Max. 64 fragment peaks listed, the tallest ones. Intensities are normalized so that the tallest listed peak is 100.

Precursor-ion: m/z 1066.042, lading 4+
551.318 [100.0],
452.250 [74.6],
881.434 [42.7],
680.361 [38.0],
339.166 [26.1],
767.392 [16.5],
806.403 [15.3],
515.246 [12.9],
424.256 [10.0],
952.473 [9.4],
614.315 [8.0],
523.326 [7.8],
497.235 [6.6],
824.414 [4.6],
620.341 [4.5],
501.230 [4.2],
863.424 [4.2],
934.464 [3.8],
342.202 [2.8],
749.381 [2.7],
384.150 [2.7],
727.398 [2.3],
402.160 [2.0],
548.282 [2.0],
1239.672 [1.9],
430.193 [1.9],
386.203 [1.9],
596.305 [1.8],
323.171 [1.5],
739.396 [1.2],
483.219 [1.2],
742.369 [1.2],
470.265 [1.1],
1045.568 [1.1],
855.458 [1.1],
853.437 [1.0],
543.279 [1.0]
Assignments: 1045.568 is y10 | 1239.672 is y12 +PP | 620.341 is y12²⁺
Leading candidate: ETSAGFQNGLNYIAIDVREEPGLPPQPQPPPPPLPQPGDK, probability 60%
Observed mass: 4260.139 Da

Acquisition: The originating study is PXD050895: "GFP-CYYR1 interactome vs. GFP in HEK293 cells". The specimen is from Homo sapiens. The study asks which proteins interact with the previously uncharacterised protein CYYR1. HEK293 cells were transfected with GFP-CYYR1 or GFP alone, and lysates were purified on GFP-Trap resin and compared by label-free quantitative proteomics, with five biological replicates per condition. Sample conditions: strain: HEK293; material: cell lysate; extract: GFP-Trap affinity pull-down. Digestion protease: trypsin. The instrument in this experiment was Q Exactive HF-X; ions were fragmented by HCD.